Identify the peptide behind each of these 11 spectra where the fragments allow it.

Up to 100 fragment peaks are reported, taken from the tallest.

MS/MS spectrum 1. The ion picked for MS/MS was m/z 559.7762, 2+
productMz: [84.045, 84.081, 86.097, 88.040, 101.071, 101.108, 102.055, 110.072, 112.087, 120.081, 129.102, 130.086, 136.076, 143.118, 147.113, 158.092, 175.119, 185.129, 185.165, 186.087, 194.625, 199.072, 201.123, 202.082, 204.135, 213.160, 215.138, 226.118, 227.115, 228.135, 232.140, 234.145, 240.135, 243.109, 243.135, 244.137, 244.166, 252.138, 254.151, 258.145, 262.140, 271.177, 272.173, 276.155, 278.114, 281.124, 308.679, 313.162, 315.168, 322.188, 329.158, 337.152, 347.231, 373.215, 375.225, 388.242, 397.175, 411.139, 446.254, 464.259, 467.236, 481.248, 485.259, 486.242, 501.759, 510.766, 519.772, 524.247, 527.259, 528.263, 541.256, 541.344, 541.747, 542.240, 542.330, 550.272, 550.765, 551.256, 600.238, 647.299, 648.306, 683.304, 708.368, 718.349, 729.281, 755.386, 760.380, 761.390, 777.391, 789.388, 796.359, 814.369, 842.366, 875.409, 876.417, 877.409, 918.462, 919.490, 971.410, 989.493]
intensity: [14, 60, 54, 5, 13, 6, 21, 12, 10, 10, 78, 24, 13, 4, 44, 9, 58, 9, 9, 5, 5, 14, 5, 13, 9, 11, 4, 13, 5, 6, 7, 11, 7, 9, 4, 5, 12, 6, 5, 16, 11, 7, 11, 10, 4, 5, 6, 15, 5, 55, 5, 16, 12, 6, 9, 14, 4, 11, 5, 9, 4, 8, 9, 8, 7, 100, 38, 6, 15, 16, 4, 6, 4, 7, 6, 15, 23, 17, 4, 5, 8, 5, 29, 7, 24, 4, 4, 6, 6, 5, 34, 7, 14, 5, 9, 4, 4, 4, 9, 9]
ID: GRDAPPSDFR with an M+1 precursor (confidence 95%)
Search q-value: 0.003
Protein: RNA-binding protein 6 (RBM6, P78332)
Precursor neutral mass: 1117.538 Da (M+1 peak)
Residues the ladder does not order: G1-D3, S7-D8
Ions assigned: 88.040 = immonium D, 112.087 = immonium R-NH3, 120.081 = immonium F, 158.092 = y1-NH3+, 175.119 = y1+, 322.188 = y2+, 329.158 = b3+, 524.247 = y4+, 550.272 = p-H2O++, 550.765 = p-NH3++, 718.349 = y6+, 789.388 = y7+, 796.359 = b8+

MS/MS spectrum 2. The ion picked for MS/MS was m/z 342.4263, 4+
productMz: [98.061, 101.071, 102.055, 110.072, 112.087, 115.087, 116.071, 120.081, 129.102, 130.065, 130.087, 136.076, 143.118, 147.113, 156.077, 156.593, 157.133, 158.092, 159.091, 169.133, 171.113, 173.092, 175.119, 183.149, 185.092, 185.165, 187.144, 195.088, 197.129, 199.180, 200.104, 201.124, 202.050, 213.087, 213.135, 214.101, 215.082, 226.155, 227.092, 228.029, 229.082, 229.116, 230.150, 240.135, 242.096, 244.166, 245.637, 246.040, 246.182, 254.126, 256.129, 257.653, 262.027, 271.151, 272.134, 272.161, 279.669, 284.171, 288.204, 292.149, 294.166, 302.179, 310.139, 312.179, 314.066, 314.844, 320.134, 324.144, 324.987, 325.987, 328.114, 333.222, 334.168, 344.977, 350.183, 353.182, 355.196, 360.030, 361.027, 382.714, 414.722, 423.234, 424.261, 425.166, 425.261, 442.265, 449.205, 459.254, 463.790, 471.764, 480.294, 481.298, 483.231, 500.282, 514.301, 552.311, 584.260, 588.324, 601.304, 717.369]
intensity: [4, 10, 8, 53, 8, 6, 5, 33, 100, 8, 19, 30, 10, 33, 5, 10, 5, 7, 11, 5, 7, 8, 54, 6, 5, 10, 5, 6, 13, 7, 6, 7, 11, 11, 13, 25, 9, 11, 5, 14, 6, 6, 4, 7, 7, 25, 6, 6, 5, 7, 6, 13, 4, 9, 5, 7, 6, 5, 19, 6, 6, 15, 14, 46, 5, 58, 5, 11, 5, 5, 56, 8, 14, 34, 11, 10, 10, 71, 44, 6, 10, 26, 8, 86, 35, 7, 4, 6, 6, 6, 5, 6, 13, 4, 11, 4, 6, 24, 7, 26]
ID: PPDDPKEYIHR (confidence 99%)
Error: +6.1 ppm
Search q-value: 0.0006
Protein: ATP-dependent RNA helicase DDX18 (DDX18, Q9NVP1)
Precursor neutral mass: 1365.676 Da
Termini: one end was not made by the enzyme
Residues the ladder does not order: P1-D3
Ions assigned: 102.055 = immonium E, 110.072 = immonium H, 112.087 = immonium R-NH3, 136.076 = immonium Y, 156.593 = y2++, 158.092 = y1-NH3+, 175.119 = y1+, 213.135 = y3++, 294.166 = y2-H2O+, 310.139 = b3+, 312.179 = y2+, 314.844 = y7+++, 328.114 = internal-PDD, 350.183 = y5-H2O++, 353.182 = y8+++, 355.196 = internal-PKE, 414.722 = y6-NH3++, 423.234 = y6++, 425.166 = b4+, 425.261 = y3+, 471.764 = y7++, 588.324 = y4+, 717.369 = y5+

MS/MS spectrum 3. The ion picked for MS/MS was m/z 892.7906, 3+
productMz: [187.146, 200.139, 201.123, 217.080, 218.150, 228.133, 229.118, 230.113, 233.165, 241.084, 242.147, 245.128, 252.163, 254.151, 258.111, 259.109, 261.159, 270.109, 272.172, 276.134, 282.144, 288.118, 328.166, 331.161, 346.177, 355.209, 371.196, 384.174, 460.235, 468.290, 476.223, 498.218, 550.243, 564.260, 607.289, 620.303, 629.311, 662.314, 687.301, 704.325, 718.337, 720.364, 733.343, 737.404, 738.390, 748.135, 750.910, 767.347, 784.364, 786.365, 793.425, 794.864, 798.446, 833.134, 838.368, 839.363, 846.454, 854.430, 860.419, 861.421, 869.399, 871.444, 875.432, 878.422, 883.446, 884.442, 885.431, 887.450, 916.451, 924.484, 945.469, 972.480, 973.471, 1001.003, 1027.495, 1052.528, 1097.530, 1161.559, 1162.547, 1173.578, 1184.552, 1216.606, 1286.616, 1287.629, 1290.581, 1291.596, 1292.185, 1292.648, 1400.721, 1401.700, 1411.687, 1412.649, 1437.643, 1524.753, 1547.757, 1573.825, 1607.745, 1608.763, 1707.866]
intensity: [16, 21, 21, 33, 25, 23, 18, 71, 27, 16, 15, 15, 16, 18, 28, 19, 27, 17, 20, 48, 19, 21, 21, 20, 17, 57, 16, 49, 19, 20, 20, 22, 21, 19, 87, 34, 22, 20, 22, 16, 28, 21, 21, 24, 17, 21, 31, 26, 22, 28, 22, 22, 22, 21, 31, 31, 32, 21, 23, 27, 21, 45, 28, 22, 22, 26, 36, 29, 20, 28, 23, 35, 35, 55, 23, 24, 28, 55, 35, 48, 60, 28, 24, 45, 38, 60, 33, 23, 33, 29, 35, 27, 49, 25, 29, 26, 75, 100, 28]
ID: TQTPFTPENLFLAMLSVVHC[Carbamidomethyl]NSR[Methyl] (confidence 85%) or another sequence or form (confidence 15%)
Error: +11.2 ppm
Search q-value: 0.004
Protein: Periphilin-1 (PPHLN1, Q8NEY8)
Precursor neutral mass: 2675.350 Da
Residues the ladder does not order: T1-Q2, P4-T6, P7-L10, M14-L15, C20-R23
Ions assigned: 230.113 = b2+, 331.161 = b3+, 550.243 = y4+, 687.301 = y5+, 786.365 = y6+, 885.431 = y7+, 972.480 = y8+, 1001.003 = y17++, 1173.578 = y20++, 1216.606 = y10+, 1287.629 = y11+, 1400.721 = y12+, 1547.757 = y13+

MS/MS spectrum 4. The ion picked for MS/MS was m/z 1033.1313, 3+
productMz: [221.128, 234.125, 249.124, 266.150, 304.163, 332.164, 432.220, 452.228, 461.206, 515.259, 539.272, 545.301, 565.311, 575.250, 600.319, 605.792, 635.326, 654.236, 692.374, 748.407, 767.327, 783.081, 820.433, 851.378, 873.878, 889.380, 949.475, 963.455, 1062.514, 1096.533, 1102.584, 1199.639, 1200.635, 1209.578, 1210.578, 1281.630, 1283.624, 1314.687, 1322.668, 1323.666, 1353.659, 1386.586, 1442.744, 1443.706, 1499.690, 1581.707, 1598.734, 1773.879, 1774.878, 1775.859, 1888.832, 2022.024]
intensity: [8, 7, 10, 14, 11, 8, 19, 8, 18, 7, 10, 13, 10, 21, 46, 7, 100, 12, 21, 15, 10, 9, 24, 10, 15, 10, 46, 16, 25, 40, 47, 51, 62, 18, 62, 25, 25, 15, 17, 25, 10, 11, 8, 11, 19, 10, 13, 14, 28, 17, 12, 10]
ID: unknown
Precursor neutral mass: 3096.372 Da

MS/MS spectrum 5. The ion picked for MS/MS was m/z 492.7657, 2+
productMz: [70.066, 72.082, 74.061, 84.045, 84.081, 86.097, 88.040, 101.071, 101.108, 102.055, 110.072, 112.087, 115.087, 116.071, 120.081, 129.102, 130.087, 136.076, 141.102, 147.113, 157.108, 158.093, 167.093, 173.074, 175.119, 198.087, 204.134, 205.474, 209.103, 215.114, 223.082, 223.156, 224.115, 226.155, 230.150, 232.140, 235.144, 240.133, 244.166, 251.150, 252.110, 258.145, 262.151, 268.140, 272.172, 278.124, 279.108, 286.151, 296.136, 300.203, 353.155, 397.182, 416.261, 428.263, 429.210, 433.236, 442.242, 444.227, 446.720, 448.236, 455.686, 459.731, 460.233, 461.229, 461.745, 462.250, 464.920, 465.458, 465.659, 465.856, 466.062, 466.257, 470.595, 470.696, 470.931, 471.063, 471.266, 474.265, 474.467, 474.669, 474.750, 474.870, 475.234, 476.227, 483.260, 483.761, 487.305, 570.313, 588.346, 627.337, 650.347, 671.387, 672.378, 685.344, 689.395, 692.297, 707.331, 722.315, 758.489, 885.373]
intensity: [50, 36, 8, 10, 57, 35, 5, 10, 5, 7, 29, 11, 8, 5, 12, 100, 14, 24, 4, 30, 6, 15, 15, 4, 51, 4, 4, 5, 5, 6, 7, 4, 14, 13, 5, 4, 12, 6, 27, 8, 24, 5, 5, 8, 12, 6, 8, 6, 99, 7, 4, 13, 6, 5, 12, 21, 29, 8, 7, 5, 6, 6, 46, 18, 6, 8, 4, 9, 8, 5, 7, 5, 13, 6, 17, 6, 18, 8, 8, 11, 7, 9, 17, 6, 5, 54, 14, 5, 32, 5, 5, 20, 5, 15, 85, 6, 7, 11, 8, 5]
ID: TH[Carbamidomethyl]TTALAGR (confidence 75%) or another sequence or form (confidence 25%)
Precursor neutral mass: 983.517 Da
Ions assigned: 74.061 = a1+, 86.097 = immonium L/I, 110.072 = immonium H, 112.087 = immonium R-NH3, 157.108 = y1-H2O+, 158.093 = y1-NH3+, 175.119 = y1+, 215.114 = y2-NH3+, 232.140 = y2+, 268.140 = a2+, 278.124 = b2-H2O+, 286.151 = y3-NH3+, 296.136 = b2+, 397.182 = b3+, 416.261 = y4+, 433.236 = y8-H2O++, 442.242 = y8++, 483.761 = p-H2O++, 588.346 = y6+, 671.387 = y7-H2O+, 689.395 = y7+

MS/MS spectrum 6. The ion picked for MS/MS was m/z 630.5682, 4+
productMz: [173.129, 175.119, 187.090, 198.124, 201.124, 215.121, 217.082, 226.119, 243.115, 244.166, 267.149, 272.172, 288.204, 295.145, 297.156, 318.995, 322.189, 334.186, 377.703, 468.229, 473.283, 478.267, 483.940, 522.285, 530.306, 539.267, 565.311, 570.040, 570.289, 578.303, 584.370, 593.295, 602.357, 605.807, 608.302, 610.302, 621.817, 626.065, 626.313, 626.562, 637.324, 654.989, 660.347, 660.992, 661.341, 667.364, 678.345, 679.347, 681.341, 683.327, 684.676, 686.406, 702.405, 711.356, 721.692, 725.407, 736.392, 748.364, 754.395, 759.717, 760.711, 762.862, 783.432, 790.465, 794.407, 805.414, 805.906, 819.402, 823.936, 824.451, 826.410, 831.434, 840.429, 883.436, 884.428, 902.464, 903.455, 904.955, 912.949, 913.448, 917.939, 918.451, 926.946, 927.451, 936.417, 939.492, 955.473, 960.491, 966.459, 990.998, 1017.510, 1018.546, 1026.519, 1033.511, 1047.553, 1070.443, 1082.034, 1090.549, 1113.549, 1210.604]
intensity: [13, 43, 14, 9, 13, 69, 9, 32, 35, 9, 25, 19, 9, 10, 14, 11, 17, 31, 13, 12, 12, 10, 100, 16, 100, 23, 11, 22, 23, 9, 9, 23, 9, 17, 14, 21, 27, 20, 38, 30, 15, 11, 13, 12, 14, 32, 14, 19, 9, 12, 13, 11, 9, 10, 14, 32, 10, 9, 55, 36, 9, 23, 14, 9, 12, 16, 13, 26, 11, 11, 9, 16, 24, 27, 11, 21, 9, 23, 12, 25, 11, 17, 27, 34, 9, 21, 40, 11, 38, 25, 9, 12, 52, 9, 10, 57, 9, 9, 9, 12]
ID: no peptide assigned
Precursor neutral mass: 2518.244 Da

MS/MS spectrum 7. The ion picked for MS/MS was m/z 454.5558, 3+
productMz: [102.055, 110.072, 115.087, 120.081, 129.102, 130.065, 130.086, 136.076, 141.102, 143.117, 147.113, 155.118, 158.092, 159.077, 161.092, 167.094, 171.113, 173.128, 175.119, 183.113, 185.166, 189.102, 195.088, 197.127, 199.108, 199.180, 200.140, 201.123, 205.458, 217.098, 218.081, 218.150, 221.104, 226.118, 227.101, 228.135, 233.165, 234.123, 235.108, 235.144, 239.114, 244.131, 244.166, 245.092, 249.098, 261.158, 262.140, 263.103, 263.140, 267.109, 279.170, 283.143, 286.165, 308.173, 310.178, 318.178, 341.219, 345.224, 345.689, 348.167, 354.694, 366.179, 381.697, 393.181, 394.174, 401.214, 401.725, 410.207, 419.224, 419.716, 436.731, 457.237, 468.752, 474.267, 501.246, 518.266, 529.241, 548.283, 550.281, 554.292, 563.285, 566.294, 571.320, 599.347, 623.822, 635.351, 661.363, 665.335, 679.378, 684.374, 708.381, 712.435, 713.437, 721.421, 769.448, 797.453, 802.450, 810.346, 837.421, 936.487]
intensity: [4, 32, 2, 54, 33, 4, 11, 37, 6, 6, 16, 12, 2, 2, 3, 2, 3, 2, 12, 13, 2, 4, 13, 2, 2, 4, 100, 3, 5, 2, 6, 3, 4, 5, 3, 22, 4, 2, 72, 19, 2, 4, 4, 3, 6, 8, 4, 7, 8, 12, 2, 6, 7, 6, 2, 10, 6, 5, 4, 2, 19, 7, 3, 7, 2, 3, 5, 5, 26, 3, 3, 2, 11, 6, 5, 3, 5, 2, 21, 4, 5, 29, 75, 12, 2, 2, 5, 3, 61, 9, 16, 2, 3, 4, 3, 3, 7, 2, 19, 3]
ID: FDYVM[Carbamidomethyl]QFLNK (confidence 35%) or another sequence or form (confidence 65%)
Precursor neutral mass: 1360.646 Da
Ions assigned: 120.081 = immonium F, 129.102 = y1-H2O+, 130.086 = y1-NH3+, 136.076 = immonium Y, 147.113 = y1+, 235.108 = a2+, 244.131 = y2-NH3+, 245.092 = b2-H2O+, 261.158 = y2+, 263.103 = b2+, 419.224 = y6++, 468.752 = y7++, 550.281 = y8++, 837.421 = y6+, 936.487 = y7+

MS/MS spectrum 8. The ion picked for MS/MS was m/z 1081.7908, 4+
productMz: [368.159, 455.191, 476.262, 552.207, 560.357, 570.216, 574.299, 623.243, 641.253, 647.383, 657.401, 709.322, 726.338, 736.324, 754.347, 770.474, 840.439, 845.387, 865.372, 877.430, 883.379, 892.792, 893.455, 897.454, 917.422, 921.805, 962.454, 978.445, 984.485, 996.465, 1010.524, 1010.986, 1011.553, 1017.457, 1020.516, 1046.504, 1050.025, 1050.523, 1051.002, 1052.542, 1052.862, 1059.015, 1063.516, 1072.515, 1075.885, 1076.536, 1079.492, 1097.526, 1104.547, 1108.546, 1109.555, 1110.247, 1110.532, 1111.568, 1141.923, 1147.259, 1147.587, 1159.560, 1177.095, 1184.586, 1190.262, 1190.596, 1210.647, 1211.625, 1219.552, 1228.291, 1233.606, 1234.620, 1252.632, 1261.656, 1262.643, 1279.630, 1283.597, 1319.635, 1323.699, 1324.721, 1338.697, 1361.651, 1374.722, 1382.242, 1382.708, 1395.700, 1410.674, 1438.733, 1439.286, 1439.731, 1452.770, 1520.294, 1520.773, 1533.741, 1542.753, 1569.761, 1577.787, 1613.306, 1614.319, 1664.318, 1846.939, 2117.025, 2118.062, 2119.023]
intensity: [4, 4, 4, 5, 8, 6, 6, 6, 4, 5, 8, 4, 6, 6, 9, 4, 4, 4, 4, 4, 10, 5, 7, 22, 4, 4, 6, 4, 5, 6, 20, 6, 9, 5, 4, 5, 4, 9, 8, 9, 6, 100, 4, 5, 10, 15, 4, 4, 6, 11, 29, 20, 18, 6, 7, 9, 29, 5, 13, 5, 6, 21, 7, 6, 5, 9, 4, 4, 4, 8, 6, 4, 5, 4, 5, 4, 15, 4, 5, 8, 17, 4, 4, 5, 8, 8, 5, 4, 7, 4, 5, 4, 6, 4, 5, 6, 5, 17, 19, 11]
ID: FGYSDALELTADYLSPLIHVPP[Oxidation]GC[Carbamidomethyl]STELNHLGYQFVQR (confidence 70%) or another sequence or form (confidence 30%)
Precursor neutral mass: 4323.134 Da
Ions assigned: 368.159 = b3+, 455.191 = b4+, 552.207 = b5-H2O+, 560.357 = internal-PLIHV, 570.216 = b5+, 574.299 = y9++, 623.243 = b6-H2O+, 641.253 = b6+, 736.324 = b7-H2O+, 754.347 = b7+, 840.439 = y6+, 865.372 = b8-H2O+, 883.379 = b8+, 893.455 = y23+++, 897.454 = y7+, 917.422 = y15-H2O++, 978.445 = b9-H2O+, 996.465 = b9+, 1010.524 = y8+, 1051.002 = y18-H2O++, 1052.862 = y27+++, 1076.536 = y28+++, 1079.492 = b10-H2O+, 1097.526 = b10+, 1109.555 = y19++, 1147.587 = y9+, 1234.620 = y21++, 1261.656 = y10+, 1283.597 = b12+, 1319.635 = y35+++, 1374.722 = y11+, 1439.731 = y25++, 1569.761 = y27-H2O++, 1614.319 = y28++, 2119.023 = y18+

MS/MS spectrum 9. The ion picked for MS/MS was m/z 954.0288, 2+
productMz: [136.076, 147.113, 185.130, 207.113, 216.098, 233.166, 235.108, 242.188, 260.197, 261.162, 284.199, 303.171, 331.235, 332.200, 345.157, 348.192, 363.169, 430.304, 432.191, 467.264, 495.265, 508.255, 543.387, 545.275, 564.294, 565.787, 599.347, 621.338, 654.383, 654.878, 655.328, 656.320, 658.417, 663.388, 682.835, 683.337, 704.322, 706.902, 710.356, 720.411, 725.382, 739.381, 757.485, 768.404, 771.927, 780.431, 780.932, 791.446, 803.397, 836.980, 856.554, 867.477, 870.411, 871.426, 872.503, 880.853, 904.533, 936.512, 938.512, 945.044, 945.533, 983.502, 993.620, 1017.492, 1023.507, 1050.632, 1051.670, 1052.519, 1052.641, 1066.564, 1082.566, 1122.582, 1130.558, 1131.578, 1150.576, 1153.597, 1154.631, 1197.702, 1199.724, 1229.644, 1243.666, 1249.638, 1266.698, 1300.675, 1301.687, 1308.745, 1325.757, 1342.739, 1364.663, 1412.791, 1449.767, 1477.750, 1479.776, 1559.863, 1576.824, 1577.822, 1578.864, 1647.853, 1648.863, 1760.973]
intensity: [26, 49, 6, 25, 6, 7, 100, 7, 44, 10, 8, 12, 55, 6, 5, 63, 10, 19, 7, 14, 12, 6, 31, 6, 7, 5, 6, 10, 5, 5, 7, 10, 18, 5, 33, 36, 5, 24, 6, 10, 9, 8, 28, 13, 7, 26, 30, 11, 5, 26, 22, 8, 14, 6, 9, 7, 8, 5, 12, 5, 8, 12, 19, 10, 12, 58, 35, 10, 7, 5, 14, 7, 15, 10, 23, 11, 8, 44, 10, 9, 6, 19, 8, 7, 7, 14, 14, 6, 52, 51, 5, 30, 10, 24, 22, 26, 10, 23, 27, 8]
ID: YALFSQFGHVVDIVALK (confidence 99%)
Error: +4.1 ppm
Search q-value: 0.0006
Protein: U2 small nuclear ribonucleoprotein B'' (SNRPB2, P08579)
Precursor neutral mass: 1906.043 Da
Termini: one end was not made by the enzyme
Residues the ladder does not order: none
Ions assigned: 136.076 = immonium Y, 147.113 = y1+, 185.130 = internal-AL, 207.113 = a2+, 216.098 = internal-SQ, 233.166 = internal-LF-CO, 235.108 = b2+, 242.188 = y2-H2O+, 260.197 = y2+, 261.162 = internal-LF, 284.199 = internal-IVA, 331.235 = y3+, 332.200 = internal-ALF, 345.157 = internal-FSQ-H2O, 348.192 = b3+, 363.169 = internal-FSQ, 430.304 = y4+, 467.264 = a4+, 495.265 = b4+, 543.387 = y5+, 599.347 = y11++, 654.383 = y12-H2O++, 654.878 = y12-NH3++, 658.417 = y6+, 663.388 = y12++, 682.835 = b12++, 683.337 = b12++ iso1, 706.902 = y13++, 710.356 = b6+, 739.381 = b13++, 757.485 = y7+, 771.927 = y14-NH3++, 780.431 = y14++, 780.932 = y14++ iso1, 836.980 = y15++, 856.554 = y8+, 872.503 = y16++, 993.620 = y9+, 1050.632 = y10+, 1122.582 = a10+, 1150.576 = b10+, 1197.702 = y11+, 1249.638 = b11+, 1308.745 = y12-NH3+, 1325.757 = y12+, 1364.663 = b12+, 1412.791 = y13+, 1477.750 = b13+, 1559.863 = y14+, 1576.824 = b14+, 1577.822 = b14+ iso1, 1647.853 = b15+, 1648.863 = b15+ iso1

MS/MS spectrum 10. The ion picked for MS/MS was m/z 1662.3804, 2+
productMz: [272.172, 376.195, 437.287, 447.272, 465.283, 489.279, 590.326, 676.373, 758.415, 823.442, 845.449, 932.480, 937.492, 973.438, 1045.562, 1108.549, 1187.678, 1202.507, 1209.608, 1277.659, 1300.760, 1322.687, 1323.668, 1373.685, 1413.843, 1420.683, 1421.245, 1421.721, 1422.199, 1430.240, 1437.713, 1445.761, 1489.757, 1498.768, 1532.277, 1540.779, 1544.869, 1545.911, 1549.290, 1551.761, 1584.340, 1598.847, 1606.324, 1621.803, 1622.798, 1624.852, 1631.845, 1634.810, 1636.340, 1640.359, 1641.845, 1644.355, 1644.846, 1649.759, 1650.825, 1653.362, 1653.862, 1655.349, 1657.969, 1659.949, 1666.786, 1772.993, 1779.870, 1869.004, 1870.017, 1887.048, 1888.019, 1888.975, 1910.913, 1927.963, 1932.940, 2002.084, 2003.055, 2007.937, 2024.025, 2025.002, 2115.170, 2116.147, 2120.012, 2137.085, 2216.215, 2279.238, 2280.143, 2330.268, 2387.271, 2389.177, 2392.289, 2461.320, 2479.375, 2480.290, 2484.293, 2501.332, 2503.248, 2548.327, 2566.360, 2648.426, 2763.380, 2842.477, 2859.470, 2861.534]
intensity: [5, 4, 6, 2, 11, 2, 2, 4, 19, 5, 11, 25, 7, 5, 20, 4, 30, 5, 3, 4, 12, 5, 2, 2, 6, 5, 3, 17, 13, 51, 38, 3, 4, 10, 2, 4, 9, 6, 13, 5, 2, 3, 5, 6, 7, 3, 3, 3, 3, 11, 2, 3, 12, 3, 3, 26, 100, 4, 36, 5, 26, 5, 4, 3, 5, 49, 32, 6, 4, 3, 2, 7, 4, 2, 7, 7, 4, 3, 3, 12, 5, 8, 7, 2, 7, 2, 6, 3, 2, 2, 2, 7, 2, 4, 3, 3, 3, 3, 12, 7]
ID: IITHPNFNGNTLDNDIMLIK[Methyl]LSSPATLNSR (confidence 90%)
Error: +3.6 ppm
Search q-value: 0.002
Protein: Trypsin (P00761)
Precursor neutral mass: 3322.746 Da
Residues the ladder does not order: P5-N6, P24-A25, N28-R30
Ions assigned: 376.195 = y3+, 437.287 = a4+, 447.272 = b4-H2O+, 465.283 = b4+, 489.279 = y4+, 590.326 = y5+, 676.373 = b6+, 758.415 = y7+, 823.442 = b7+, 845.449 = y8+, 932.480 = y9+, 937.492 = b8+, 1045.562 = y10+, 1108.549 = b10+, 1187.678 = y11+, 1209.608 = b11+, 1300.760 = y12+, 1322.687 = b12+, 1413.843 = y13+, 1420.683 = b13-NH3+, 1421.245 = y26-H2O++, 1421.721 = y26-NH3++, 1430.240 = y26++, 1437.713 = b13+, 1489.757 = y27-H2O++, 1498.768 = y27++, 1540.779 = y28-NH3++, 1544.869 = y14+, 1549.290 = y28++, 1551.761 = b14+, 1649.759 = b15-NH3+, 1653.362 = p-H2O++, 1653.862 = p-NH3++, 1657.969 = y15+, 1666.786 = b15+, 1772.993 = y16+, 1779.870 = b16+, 1870.017 = y17-NH3+, 1887.048 = y17+, 1910.913 = b17+, 2002.084 = y18+, 2115.170 = y19+, 2137.085 = b19+, 2216.215 = y20+, 2330.268 = y21+, 2387.271 = y22+, 2392.289 = b21+, 2461.320 = b22-H2O+, 2484.293 = y23-NH3+, 2501.332 = y23+, 2548.327 = b23-H2O+, 2566.360 = b23+, 2842.477 = y26-NH3+, 2859.470 = y26+

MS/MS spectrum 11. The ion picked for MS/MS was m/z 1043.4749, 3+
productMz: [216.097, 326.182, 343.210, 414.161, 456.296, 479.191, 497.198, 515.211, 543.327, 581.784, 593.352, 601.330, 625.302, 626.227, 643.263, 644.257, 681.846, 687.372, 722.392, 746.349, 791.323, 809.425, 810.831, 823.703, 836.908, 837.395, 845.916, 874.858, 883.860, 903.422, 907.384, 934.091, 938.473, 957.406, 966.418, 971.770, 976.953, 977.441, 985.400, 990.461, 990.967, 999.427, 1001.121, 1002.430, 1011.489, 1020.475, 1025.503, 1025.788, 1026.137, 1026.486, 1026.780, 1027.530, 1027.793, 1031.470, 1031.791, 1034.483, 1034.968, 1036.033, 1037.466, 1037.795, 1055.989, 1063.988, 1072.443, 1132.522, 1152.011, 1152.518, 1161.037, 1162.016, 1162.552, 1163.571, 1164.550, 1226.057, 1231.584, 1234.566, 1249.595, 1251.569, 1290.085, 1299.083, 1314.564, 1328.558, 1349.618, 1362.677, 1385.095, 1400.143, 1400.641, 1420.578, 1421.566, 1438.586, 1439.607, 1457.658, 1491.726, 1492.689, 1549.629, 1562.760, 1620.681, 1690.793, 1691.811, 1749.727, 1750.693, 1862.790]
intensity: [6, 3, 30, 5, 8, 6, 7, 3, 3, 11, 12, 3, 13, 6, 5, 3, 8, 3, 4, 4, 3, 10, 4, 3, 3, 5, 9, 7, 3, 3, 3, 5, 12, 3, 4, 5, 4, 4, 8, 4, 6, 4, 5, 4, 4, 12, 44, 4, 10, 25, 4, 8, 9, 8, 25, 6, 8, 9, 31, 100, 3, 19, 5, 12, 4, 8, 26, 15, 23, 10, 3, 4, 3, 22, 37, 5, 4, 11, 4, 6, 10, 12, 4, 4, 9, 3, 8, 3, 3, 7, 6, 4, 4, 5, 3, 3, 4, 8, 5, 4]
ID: QSN[Deamidated]TTKFGHSSFDQAEISHSESEHLPAR (confidence 30%) or another sequence or form (confidence 70%)
Precursor neutral mass: 3127.403 Da
Ions assigned: 216.097 = b2+, 326.182 = y3-NH3+, 343.210 = y3+, 414.161 = b4-H2O+, 456.296 = y4+, 515.211 = b5-H2O+, 581.784 = y10++, 593.352 = y5+, 625.302 = y11++, 681.846 = y12++, 722.392 = y6+, 746.349 = y13++, 809.425 = y7+, 836.908 = y15-H2O++, 837.395 = y15-NH3++, 845.916 = y15++, 903.422 = y16++, 938.473 = y8+, 976.953 = y17++, 1011.489 = y18-H2O++, 1020.475 = y18++, 1025.503 = y9+, 1037.466 = p-H2O+++, 1037.795 = p-NH3+++, 1063.988 = y19++, 1132.522 = y20++, 1152.011 = b21-NH3++, 1152.518 = y21-NH3++, 1161.037 = y21++, 1162.552 = y10+, 1226.057 = y22-NH3++, 1231.584 = y11-H2O+, 1234.566 = y22++, 1249.595 = y11+, 1290.085 = y23-NH3++, 1328.558 = b24-NH3++, 1362.677 = y12+, 1385.095 = b25-NH3++, 1491.726 = y13+, 1549.629 = b14-NH3+, 1562.760 = y14+, 1620.681 = b15-NH3+, 1690.793 = y15+, 1749.727 = b16-NH3+, 1862.790 = b17-NH3+

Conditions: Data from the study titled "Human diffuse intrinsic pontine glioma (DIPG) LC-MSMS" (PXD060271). The material is from Homo sapiens. Whole cell lysates pulled down with anti-Flag affinity gel; eluates run on SDS-PAGE, Coomassie-stained, all bands excised and in-gel digested; LC-MS/MS on Q Exactive HF; proteins searched against human UniProt at 1% FDR. Protease: trypsin. The spectra come from Q Exactive HF, and fragmentation was by HCD.